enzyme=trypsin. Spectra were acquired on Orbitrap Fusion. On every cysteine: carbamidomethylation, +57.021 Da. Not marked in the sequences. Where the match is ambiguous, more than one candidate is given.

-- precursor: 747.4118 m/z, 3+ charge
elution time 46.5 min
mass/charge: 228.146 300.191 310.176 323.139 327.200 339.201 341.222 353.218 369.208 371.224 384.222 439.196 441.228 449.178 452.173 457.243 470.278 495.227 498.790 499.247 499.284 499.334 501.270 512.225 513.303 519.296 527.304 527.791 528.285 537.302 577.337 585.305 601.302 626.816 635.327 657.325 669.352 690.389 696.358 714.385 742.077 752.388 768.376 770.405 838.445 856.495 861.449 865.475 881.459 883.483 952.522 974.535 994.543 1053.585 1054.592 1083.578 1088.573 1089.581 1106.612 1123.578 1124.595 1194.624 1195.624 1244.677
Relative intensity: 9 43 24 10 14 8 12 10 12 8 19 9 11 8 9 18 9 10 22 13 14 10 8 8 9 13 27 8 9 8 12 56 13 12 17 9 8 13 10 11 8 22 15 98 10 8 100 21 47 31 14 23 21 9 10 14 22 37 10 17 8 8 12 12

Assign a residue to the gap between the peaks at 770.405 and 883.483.
A difference of 113.078 is observed; it matches leucine or isoleucine (L/I), residue mass 113.084.

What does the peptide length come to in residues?
20 residues.

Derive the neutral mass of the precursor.
It is 2239.214 Da, since (m/z − 1.00728) × 3 gives that value.

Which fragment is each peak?
y2 = 310.176; y3 = 457.243; y4 = 528.285; y5 = 585.305; y7 = 861.449; y8 = 974.535; y9 = 1088.573; y11 = 1244.677; b4 = 499.247; b7 = 770.405; b8 = 883.483; b10 = 1053.585; b6-NH3 = 696.358; b7-H2O = 752.388; b8-H2O = 865.475; int. VNL = 327.200; int. LGVN = 384.222; int. YGAF = 439.196; b10 iso1 = 1054.592

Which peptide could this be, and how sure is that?
LQQETLGILGVNLIYGAFYK
Estimated confidence: 99%

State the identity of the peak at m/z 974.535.
m/z 974.535 is assigned as y8, that is, the last 8 residues (LIYGAFYK), charge 1+.

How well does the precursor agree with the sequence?
theoretical_mz=747.4157; error=-5.2 ppm.